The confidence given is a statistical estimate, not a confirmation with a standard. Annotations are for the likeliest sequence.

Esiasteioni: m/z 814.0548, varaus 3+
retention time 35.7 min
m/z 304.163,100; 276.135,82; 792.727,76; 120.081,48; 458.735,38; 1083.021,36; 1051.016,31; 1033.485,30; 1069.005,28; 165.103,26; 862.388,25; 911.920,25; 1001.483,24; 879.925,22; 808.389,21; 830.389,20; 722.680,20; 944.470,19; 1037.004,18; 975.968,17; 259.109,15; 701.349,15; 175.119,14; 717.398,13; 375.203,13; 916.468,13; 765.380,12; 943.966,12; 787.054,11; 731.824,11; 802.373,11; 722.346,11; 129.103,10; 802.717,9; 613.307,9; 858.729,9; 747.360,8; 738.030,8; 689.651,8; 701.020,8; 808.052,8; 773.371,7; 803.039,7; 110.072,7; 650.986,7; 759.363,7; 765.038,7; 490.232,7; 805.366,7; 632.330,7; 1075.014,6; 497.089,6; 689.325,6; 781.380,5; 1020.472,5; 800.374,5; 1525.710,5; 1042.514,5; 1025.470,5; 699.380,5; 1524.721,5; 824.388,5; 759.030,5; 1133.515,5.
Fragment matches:
175.119	y1
304.163	y2
916.468	y8
458.735	y8(2+)
731.824	y12(2+)
805.366	y13(2+)
862.388	y14(2+)
911.920	y15(2+)
975.968	y16(2+)
1033.485	y17(2+)
689.325	y17(3+)
1083.021	y18(2+)
722.346	y18(3+)
765.038	y19(3+)
276.135	b2
375.203	b3
490.232	b4
717.398	b6
1069.005	b18(2+)
1133.515	b19(2+)
800.374	y7-NH3
773.371	y13-CH4SO(2+)
830.389	y14-CH4SO(2+)
879.925	y15-CH4SO(2+)
943.966	y16-CH4SO(2+)
1001.483	y17-CH4SO(2+)
1051.016	y18-CH4SO(2+)
259.109	b2-NH3
699.380	b6-H2O
792.727	prec-CH4SO(3+)
808.052	prec-H2O(3+)
808.389	prec-NH3(3+)
110.072	immonium H
120.081	immonium F
722.680	y18(3+) M+1
944.470	y16-CH4SO(2+) M+1
Leading candidate: FQVDKVNFHM[Oxidation]FDVGGQRDER
How sure: 99%
Also possible: none close
Mass error: +1.5 ppm; Intensity explained: 77%; Cleavages seen: 11 of 19; Observed mass: 2439.143 Da

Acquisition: Species: Homo sapiens. Protein cleavage by trypsin. Peptides were fragmented with HCD.